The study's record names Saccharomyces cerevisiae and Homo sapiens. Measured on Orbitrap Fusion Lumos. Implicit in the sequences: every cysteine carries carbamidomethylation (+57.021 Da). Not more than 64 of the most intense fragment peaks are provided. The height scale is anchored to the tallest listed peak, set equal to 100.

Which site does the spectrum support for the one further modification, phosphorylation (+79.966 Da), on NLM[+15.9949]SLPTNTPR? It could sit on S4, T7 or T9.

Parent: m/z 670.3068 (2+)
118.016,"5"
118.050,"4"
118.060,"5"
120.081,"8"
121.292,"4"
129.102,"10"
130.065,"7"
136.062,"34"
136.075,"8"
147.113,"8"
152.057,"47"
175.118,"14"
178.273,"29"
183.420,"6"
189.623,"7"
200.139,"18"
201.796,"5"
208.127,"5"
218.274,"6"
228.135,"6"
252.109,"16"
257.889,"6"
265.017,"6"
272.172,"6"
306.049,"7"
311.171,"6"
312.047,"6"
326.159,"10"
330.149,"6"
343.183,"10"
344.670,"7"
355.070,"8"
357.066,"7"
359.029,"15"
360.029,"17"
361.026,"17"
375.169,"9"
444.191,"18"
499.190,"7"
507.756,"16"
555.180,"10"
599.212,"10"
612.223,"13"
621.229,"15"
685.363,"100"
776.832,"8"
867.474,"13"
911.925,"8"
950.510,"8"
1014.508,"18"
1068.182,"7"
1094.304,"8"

The modification is assigned to S4: NLM[+15.9949]S[+79.9663]LPTNTPR. Fits S4, not T7: y6++ at 343.183 and y6+ at 685.363. It is S4, and not T9, that fits y6++ at 343.183 and y6+ at 685.363.

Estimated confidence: 99%
Fragment ions:
- 175.12: y1+
- 272.17: y2+
- 685.36: y6+
- 343.18: y6++
- 228.14: b2+
- 375.17: b3+
- 867.47: y8-H3PO4+
- 1014.51: y9-H3PO4+
- 507.76: y9-H3PO4++
- 311.17: b3-CH4SO+
- 444.19: b4-H3PO4+
- 200.14: a2+